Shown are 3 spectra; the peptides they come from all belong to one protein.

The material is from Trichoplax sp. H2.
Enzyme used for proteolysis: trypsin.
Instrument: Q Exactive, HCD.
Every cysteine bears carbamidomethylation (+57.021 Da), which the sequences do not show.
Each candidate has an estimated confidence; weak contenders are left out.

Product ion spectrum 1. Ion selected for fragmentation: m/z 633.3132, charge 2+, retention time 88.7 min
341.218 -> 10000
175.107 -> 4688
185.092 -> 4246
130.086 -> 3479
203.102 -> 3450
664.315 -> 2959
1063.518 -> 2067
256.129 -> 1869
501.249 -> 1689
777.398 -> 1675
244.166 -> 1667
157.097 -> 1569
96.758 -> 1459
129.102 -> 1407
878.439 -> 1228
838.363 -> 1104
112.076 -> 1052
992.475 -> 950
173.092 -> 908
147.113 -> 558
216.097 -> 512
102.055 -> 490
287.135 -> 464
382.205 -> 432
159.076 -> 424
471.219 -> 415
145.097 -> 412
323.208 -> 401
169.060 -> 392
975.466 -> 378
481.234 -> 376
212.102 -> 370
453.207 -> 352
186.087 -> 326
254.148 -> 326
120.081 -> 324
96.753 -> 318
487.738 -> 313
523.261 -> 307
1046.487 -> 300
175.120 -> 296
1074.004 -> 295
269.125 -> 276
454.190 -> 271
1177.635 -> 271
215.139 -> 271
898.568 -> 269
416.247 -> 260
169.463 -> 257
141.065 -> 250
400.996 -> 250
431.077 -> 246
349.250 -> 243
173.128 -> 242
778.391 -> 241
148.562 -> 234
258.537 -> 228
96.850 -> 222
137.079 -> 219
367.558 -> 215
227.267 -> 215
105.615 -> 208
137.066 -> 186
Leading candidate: TTANTIYCPPK - 99%
What each peak is: y1-H2O = 129.10, y1-NH3 = 130.09, int TA-CO = 145.10, y1 = 147.11, int TA = 173.09, a2 = 175.11, b2-H2O = 185.09, int AN = 186.09, b2 = 203.10, int TI = 215.14, int NT = 216.10, y2 = 244.17, b3-H2O = 256.13, int TAN-H2O = 269.13, int TAN = 287.14, y3-H2O = 323.21, y3 = 341.22, b5-H2O = 471.22, y8-H2O++ = 487.74, y4 = 501.25, y9-H2O++ = 523.26, y5 = 664.32, y6 = 777.40, y7 = 878.44, y8-NH3 = 975.47, y9-NH3 = 1046.49, y9 = 1063.52

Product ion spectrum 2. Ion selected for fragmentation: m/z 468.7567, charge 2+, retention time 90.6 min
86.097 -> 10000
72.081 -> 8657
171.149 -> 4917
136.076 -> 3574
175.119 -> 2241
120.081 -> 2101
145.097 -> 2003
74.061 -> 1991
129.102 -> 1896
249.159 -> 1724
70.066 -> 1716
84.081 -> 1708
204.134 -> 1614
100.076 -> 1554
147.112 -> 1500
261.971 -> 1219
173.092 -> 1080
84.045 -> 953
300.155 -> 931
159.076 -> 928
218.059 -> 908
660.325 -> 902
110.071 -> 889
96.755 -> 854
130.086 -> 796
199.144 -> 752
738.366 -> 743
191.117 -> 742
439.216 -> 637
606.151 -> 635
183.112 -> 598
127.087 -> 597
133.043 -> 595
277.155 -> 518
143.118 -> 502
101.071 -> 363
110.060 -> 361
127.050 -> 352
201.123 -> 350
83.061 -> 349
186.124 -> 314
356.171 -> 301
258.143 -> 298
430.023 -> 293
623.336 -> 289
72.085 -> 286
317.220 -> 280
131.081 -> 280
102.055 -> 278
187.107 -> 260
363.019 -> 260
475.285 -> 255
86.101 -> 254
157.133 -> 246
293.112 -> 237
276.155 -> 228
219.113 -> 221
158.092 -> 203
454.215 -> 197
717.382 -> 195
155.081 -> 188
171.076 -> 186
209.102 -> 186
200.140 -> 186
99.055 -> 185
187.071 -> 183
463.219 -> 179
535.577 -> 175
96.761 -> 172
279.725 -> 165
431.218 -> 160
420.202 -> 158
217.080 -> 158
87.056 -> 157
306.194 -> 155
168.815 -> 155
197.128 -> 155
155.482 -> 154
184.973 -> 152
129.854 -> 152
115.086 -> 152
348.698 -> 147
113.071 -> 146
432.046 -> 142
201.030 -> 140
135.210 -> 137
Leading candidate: VVDALYEK - 95%
What each peak is: imm. V = 72.08, imm. E-H2O = 84.05, imm. K-NH3 = 84.08, imm. L/I = 86.10, imm. E = 102.06, y1-H2O = 129.10, y1-NH3 = 130.09, imm. Y = 136.08, y1 = 147.11, int DA-CO = 159.08, a2 = 171.15, int DA = 187.07, b2 = 199.14, int LY-CO = 249.16, y2-H2O = 258.14, y2 = 276.16, int LY = 277.16, int YE = 293.11, int DAL = 300.16, y3 = 439.22, int DALY = 463.22, y5 = 623.34, y6 = 738.37

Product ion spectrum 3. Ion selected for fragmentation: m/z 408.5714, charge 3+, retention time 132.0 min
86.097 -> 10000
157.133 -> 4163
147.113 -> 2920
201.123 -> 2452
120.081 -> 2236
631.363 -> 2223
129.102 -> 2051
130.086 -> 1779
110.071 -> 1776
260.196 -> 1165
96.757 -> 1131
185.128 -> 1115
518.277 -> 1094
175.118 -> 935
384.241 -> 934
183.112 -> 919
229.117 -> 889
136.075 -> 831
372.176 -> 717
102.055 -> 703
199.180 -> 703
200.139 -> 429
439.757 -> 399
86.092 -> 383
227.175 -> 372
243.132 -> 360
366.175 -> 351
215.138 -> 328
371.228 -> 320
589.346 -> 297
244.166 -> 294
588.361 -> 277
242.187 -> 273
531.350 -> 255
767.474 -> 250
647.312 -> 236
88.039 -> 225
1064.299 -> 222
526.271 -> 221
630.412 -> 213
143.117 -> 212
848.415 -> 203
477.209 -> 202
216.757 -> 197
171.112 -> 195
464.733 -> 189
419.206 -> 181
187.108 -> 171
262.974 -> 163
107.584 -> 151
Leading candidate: VEVEHVASIIK - 99%
What each peak is: imm. L/I = 86.10, imm. E = 102.06, imm. H = 110.07, y1-H2O = 129.10, y1-NH3 = 130.09, int VA-CO = 143.12, y1 = 147.11, int VA = 171.11, int II-CO = 199.18, a2 = 201.12, int II = 227.18, b2 = 229.12, y2-H2O = 242.19, y2 = 260.20, int VEH = 366.18, int VASI = 371.23, y7++ = 384.24, y8-H2O++ = 439.76, y5 = 531.35, y6 = 630.41, y7 = 767.47

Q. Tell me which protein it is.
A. PCI domain-containing protein (TRIADDRAFT_59787, B3S6F5, Trichoplax adhaerens).

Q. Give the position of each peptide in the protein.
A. TTANTIYCPPK (195-205), VEVEHVASIIK (344-354), VVDALYEK (409-416).

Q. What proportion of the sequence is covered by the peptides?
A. 7% of the protein: 30 of 421 residues.